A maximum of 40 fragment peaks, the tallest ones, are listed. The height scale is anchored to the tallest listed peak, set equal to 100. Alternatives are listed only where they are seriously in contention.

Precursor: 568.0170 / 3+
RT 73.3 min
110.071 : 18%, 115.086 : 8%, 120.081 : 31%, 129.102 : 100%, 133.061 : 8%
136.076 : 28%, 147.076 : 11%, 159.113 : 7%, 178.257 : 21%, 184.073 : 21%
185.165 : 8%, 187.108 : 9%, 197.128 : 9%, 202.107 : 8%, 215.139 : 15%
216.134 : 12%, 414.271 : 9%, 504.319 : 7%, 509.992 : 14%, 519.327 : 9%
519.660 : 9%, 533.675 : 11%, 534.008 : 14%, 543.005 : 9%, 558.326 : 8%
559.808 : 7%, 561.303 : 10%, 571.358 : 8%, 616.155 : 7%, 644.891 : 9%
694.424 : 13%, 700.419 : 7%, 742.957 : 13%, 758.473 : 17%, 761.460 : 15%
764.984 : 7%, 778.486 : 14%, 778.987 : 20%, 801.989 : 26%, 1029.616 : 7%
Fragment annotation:
ion	m/z
y2	147.076
y12(2+)	644.891
y13(2+)	694.424
y14(2+)	758.473
y15(2+)	801.989
b2	187.108
b4	414.271
b7	761.460
b14(2+)	778.486
b10-NH3(2+)	571.358
a2	159.113
immonium Y	136.076
b14(2+) isotope	778.987
Peptide: VSKVIAYLKRLVNAAG 0.99
Modified residues: none
Calculated monoisotopic mass: 1701.0301 Da
Matched intensity: 32%
Bonds covered: 6 of 15
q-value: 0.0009
Measured neutral mass: 1701.029 Da

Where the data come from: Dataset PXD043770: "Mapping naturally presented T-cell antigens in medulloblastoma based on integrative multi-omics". Organism of origin: Homo sapiens. The sample: material: brain tumor tissue; clinical group: medulloblastoma; extract: HLA class II immunoprecipitation (Tü39 and L243). These peptides were analyzed without prior protease digestion. Fragmentation by HCD; spectra measured on Orbitrap Fusion Lumos.